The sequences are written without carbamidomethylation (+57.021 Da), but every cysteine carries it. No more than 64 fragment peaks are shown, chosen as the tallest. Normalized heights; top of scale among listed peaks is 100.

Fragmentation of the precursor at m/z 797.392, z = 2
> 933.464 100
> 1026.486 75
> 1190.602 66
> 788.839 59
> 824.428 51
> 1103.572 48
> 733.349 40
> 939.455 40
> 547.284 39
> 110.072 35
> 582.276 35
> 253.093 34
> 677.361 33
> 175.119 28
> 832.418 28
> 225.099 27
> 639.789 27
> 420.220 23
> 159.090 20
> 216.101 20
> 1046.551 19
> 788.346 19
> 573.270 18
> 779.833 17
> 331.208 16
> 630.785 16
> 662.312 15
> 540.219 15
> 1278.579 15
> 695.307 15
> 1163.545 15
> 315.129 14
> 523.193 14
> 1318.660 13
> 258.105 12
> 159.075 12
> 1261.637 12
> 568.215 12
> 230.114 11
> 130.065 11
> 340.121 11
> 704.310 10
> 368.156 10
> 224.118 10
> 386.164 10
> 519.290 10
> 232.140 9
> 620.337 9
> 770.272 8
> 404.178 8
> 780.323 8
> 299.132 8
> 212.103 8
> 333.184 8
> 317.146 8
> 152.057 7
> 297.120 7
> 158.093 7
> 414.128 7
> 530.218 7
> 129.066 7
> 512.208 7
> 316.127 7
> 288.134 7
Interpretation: SSTGASGITVADSEGVR
Conf.: near certain
PTMs: none
Theoretical neutral mass: 1592.7642 Da
Intensity explained: 39%
Backbone bonds with an ion: 12 of 16
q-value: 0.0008
From protein: Late endosomal/lysosomal adaptor and MAPK and MTOR activator 5 (lmtr-5, O17268)
Position in protein: 14-30
Protein's organism: Caenorhabditis elegans
Precursor neutral mass: 1592.769 Da
Specificity: one end was not made by the enzyme
Order taken from the database: S1-T3, S13-E14, G15-V16
Fragment ions:
y1-NH3	158.093
y1	175.119
internal TGA-H2O	212.103
internal TGA	230.114
b3-H2O	258.105
b4-H2O	315.129
internal STGA	317.146
y3	331.208
b5-H2O	386.164
b5	404.178
b7-H2O	530.218
y5	547.284
y6	662.312
y7	733.349
y8	832.418
y9	933.464
y10	1046.551
y11	1103.572
y12	1190.602
y13	1261.637
y14	1318.660

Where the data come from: Species in the dataset: Caenorhabditis elegans and Homo sapiens. The sample was digested using trypsin. Data were collected with HCD fragmentation on Q Exactive HF.